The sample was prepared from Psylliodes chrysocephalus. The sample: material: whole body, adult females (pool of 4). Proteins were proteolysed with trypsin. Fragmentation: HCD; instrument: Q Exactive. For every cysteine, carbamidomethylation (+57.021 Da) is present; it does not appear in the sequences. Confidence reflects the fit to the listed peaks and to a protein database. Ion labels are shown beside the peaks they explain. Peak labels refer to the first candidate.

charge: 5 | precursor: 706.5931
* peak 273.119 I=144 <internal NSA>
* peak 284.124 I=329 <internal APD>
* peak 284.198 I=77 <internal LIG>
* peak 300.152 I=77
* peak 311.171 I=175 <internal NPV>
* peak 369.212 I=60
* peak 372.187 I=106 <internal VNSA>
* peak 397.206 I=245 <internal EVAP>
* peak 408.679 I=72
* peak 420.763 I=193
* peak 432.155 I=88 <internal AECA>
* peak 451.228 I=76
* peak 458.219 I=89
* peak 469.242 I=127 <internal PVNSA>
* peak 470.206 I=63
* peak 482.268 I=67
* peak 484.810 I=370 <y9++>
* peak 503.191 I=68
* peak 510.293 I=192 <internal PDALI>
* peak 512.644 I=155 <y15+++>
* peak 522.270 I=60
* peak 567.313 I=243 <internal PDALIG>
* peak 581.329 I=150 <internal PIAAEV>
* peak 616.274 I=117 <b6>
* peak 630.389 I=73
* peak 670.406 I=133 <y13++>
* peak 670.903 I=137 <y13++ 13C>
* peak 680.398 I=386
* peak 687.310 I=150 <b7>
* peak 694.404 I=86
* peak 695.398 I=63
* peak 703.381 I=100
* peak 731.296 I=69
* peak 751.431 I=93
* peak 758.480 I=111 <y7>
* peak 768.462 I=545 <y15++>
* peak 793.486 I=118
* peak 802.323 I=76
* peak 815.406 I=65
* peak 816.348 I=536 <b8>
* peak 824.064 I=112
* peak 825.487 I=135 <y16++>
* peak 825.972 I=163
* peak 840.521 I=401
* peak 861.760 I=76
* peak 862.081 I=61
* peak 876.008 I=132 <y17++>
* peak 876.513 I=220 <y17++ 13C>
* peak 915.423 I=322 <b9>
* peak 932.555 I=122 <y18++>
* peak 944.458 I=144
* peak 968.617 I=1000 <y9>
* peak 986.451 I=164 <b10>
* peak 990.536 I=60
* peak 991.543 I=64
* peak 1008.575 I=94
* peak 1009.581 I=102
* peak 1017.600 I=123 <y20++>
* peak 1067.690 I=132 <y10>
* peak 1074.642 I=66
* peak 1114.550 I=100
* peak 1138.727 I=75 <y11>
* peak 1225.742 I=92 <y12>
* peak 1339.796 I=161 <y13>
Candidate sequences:
#1 ALAECAAEVAPDALIGIITNPVNSAVPIAAEVLKK 90%
Mods: only the fixed ones | Monoisotopic mass: 3527.9273 Da | Error: +0.5 ppm | Backbone bonds with an ion: 16 of 34 | Protein: Malate dehydrogenase, mitochondrial (PSYICH_LOCUS1346, A0A9P0CJV0) | Position in protein: 122-156 | Organism: Psylliodes chrysocephalus | Observed mass: 3527.929 Da | Order not fixed by the main ion series: A1-A6, P11-I15, G16-I17, P21-V22, P27-I28, A29-K35